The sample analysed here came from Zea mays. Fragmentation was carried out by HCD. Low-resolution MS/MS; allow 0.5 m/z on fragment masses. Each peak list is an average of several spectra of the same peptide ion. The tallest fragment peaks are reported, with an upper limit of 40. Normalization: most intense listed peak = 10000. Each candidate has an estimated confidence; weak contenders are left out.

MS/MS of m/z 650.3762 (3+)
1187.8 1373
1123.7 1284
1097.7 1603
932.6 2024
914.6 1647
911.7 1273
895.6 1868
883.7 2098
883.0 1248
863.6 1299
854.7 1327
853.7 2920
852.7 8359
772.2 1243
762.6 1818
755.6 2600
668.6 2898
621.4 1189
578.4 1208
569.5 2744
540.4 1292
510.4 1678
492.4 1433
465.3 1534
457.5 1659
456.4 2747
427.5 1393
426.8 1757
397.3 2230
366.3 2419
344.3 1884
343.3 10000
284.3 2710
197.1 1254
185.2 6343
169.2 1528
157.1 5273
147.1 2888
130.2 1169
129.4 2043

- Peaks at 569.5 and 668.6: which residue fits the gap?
  Observed difference: 99.1. Matching residue: valine (V). Residue mass: 99.1.

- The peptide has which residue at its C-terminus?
  K, lysine.

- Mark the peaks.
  [(130.2, "y_1-NH3"), (147.1, "y_1"), (157.1, "a_2"), (185.2, "b_2"), (284.3, "b_3"), (343.3, "y_3"), (397.3, "b_4"), (426.8, "y_8 2+"), (456.4, "y_4"), (540.4, "b_10-H2O 2+"), (569.5, "y_5"), (621.4, "a_6"), (668.6, "y_6"), (755.6, "y_7"), (762.6, "b_7"), (852.7, "y_8"), (853.7, "y_8 isotope"), (863.6, "b_8"), (883.0, "y_16 2+"), (1097.7, "b_10"), (1187.8, "y_11")]

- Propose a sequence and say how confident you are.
  LAVIDHITSM(+15.99)PSVLLPVK - almost certain

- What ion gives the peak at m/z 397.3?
  m/z 397.3, ion b_4, the first 4 residues (LAVI), charge 1+.

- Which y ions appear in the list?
  y1, y3, y4, y5, y6, y7, y8, y11 and y16.